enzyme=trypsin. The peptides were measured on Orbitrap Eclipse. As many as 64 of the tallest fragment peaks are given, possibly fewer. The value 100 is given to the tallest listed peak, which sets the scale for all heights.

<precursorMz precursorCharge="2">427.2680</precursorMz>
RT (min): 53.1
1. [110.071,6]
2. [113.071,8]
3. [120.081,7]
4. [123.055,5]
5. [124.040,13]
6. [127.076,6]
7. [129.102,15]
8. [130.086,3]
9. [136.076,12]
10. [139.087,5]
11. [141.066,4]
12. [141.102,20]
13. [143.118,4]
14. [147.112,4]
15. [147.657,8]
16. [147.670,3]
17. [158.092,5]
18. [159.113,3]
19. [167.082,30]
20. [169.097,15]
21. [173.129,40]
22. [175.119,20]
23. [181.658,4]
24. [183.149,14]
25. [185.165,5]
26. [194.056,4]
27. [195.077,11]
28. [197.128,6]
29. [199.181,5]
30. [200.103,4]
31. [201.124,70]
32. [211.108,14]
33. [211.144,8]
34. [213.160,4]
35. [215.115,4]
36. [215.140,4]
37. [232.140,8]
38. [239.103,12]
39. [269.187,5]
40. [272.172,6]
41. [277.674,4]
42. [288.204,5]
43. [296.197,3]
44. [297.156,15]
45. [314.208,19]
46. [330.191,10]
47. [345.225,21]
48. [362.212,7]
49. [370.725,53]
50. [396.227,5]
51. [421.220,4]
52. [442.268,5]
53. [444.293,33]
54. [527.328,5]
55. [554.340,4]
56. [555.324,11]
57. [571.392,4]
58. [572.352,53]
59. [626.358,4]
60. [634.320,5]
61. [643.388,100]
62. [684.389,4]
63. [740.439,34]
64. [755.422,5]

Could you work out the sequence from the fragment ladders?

The precursor, m/z 427.2680 with charge state 2+, has neutral mass 852.521 Da.

y ladder as read from the C-terminus, with water plus a proton (19.018) as the base:
y1 175.119: +156.101 = R
y2 232.140: +57.021 = G
y3 345.225: +113.085 = L/I
y4 444.293: +99.068 = V
y5 572.352: +128.059 = Q
y6 643.388: +71.036 = A
y7 740.439: +97.051 = P
From the end of the y ladder to the whole peptide (MH+): 113.09 = L/I

The matched peptide reads LPAQVLGR and has a calculated mass of 852.518 Da. The steps do not tell L from I, so the letters chosen there are not shown by the ladders.

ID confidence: 0.99
Ion assignments: 175.119 -> y1, 232.140 -> y2, 345.225 -> y3, 444.293 -> y4, 572.352 -> y5, 643.388 -> y6, 740.439 -> y7, 370.725 -> y7²⁺, 211.144 -> b2, 158.092 -> y1-NH3, 215.115 -> y2-NH3, 555.324 -> y5-NH3, 626.358 -> y6-NH3, 362.212 -> y7-NH3²⁺, 183.149 -> a2, 141.102 -> internal PA-CO, 169.097 -> internal PA, 185.165 -> internal VL-CO, 200.103 -> internal AQ, 213.160 -> internal VL, 297.156 -> internal PAQ, 396.227 -> internal PAQV